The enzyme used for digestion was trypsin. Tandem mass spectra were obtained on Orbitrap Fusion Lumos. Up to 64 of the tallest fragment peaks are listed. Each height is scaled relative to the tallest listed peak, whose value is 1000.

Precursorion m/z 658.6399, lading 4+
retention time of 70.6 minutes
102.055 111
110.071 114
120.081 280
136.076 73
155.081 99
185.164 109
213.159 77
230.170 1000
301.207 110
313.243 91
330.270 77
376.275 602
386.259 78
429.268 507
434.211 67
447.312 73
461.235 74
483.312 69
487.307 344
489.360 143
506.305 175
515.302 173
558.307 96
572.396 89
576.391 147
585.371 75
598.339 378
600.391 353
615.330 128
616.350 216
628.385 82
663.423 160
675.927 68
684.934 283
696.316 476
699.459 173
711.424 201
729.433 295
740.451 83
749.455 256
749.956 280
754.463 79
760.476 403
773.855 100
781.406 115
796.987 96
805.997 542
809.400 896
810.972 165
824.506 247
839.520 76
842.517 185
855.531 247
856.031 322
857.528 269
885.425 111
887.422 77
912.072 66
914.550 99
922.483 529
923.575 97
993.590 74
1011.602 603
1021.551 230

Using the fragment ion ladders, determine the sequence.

The precursor m/z of 658.6399 at charge 4+ translates to a neutral mass of 2630.530 Da.

y ladder from the C-terminus, baseline water + proton = 19.018:
y1 376.275: +357.257 = K(+229.16)
y2 489.360: +113.085 = L/I
y3 576.391: +87.031 = S
y4 663.423: +87.032 = S
y5 760.476: +97.053 = P
y6 857.528: +97.052 = P
y7 914.550: +57.022 = G
y8 1011.602: +97.052 = P
Intact peptide (MH+) less the final y ion: 1619.94 = a gap, left open

b ladder as read from the N-terminus, with a proton (1.007) as the base:
b1 301.207: +300.200 = A with the terminal +229.16
b ion 696.316: +395.109 = a gap, left open
b ion 809.400: +113.084 = L/I
b ion 922.483: +113.083 = L/I
b ion 1021.551: +99.068 = V

Across the two ladders, b 1021.551 to the complement of y 1011.602: 599.39 = a gap, left open

Putting the steps together: (tmt)-A<395.109>LLV<599.39>PGPPSSLK(tmt). This is not a full sequence. Leu and Ile weigh the same, so both are written L.

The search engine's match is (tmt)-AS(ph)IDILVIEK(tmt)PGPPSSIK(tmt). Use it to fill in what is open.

- S(ph)ID: calculated 395.109, observed 395.109
- IEK(tmt): calculated 599.385, observed 599.39
The peptide's calculated mass is 2630.527 Da.

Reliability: 0.99
Fragment ions:
- y(1), 376.28
- y(2), 489.36
- y(3), 576.39
- y(4), 663.42
- y(5), 760.48
- y(6), 857.53
- y(6)^2+, 429.27
- y(7), 914.55
- y(8), 1011.60
- y(8)^2+, 506.31
- y(9)^2+, 684.93
- y(10)^2+, 749.46
- y(11)^2+, 806.00
- y(12)^2+, 855.53
- y(13)^2+, 912.07
- b(1), 301.21
- b(4), 696.32
- b(5), 809.40
- b(6), 922.48
- b(7), 1021.55
- b(10)^2+, 810.97
- y(6)-18, 839.52
- y(8)-18, 993.59
- y(9)-18^2+, 675.93
- y(10)-18^2+, 740.45
- y(11)-18^2+, 796.99
- b(3)-98, 483.31
- b(4)-98, 598.34
- b(5)-98, 711.42
- b(6)-98, 824.51
- b(7)-98, 923.58
- a(5), 781.41
- PG internal, 155.08
- LV-28 internal, 185.16
- LV internal, 213.16
- EK(tmt) internal, 487.31
- IEK(tmt) internal, 600.39
- VIEK(tmt) internal, 699.46
- immonium E, 102.06
- cleaved tag, 230.17
- y(10)^2+ 13C, 749.96
- y(12)^2+ 13C, 856.03